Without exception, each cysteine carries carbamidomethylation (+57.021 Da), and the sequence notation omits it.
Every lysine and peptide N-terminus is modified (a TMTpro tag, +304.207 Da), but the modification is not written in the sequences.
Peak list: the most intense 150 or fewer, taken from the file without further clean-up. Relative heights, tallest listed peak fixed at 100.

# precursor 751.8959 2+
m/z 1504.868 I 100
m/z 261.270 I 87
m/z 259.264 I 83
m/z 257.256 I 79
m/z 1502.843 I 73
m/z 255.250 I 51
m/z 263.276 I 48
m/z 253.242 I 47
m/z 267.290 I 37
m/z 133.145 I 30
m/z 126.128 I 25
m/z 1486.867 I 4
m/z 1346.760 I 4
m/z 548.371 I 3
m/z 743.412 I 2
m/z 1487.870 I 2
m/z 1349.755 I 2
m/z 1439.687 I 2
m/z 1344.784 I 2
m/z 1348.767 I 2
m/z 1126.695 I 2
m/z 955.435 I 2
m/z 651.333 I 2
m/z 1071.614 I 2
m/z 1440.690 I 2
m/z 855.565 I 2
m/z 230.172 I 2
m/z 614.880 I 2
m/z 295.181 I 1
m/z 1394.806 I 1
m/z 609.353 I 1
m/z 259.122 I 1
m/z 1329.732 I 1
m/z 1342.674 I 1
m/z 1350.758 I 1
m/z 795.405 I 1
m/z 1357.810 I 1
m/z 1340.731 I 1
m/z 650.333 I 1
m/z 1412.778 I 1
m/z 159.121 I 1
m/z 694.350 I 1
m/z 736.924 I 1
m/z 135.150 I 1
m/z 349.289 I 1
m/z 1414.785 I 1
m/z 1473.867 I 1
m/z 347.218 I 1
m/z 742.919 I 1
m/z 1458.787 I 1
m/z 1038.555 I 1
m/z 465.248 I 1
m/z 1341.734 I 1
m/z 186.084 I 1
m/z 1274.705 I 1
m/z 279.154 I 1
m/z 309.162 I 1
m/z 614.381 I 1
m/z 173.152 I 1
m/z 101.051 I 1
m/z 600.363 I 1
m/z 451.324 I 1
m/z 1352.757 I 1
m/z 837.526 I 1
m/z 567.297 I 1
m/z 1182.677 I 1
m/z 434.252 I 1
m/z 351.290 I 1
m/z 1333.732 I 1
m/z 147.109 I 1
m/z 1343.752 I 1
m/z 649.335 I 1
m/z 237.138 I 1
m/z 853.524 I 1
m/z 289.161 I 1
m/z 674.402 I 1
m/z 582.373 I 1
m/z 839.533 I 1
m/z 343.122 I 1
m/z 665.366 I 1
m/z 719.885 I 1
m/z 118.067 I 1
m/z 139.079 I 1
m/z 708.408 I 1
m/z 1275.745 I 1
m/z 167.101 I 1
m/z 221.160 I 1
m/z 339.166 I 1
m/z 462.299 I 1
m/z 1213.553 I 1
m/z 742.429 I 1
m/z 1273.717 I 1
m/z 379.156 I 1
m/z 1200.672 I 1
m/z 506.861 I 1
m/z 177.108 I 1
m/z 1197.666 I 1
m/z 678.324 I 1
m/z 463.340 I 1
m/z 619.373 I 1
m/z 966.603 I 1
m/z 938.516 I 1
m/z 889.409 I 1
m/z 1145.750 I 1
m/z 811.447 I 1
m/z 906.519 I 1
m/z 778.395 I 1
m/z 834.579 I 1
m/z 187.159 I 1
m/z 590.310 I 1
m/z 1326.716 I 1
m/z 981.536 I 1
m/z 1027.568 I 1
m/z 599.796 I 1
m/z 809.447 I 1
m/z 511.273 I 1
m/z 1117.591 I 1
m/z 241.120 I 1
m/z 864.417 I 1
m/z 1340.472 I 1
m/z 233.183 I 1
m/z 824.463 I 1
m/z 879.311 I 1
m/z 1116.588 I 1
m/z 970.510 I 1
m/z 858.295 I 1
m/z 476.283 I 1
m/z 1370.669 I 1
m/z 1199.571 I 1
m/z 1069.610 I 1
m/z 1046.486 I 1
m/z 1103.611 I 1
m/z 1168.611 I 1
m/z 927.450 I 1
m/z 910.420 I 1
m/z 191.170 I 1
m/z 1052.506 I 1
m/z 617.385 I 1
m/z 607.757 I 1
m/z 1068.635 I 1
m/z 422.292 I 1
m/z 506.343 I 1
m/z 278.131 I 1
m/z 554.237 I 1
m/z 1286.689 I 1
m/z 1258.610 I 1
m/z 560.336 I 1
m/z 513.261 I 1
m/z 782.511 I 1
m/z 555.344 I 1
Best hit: none found
Precursor neutral mass: 1501.777 Da

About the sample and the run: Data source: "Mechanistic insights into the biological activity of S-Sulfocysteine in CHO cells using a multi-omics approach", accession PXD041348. This sample is of Cricetulus griseus origin. Conditions of this sample: run type: fraction series; strain: CHO-K1 GS; material: cells; extract: tryptic peptides, high pH reversed-phase fraction; fraction: fraction 3. Digestion was done with trypsin. The mass spectrometer used for acquisition was timsTOF Pro.